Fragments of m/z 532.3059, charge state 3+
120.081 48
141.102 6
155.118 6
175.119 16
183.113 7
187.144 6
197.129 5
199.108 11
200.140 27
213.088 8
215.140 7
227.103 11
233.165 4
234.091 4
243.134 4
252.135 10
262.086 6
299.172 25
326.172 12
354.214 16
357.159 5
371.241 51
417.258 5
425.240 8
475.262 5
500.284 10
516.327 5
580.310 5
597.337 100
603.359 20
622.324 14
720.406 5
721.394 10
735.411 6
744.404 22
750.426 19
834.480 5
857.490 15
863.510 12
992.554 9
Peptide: [Carbamidomethyl]-QKPDIVLFPEPVR
Chance of being right: 55%
Alternatives: QK[Carbamidomethyl]PDIVLFPEPVR (confidence 15%)
The peaks do not settle the modification site.
Annotated peaks for the first candidate:
120.081 48 immonium F
141.102 6 ?
155.118 6 ?
175.119 16 y_1
183.113 7 ?
187.144 6 ?
197.129 5 internal PV
199.108 11 internal PE-CO
200.140 27 ?
213.088 8 internal PD
215.140 7 ?
227.103 11 internal PE
233.165 4 ?
234.091 4 ?
243.134 4 ?
252.135 10 ?
262.086 6 ?
299.172 25 y_5²⁺
326.172 12 internal PDI
354.214 16 y_3-NH3
357.159 5 ?
371.241 51 y_3
417.258 5 ?
425.240 8 internal PDIV
475.262 5 ?
500.284 10 y_4
516.327 5 ?
580.310 5 y_5-NH3
597.337 100 y_5
603.359 20 ?
622.324 14 b_5-NH3
720.406 5 b_6-H2O
721.394 10 b_6-NH3
735.411 6 ?
744.404 22 y_6
750.426 19 ?
834.480 5 b_7-NH3
857.490 15 y_7
863.510 12 ?
992.554 9 ?

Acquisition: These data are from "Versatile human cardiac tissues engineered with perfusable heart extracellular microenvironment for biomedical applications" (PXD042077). The biological source of the sample is Sus scrofa domesticus. Sample details: material: decellularized heart extracellular matrix hydrogel. Peptides were produced with trypsin as the protease. Data were collected with HCD fragmentation on Q Exactive HF.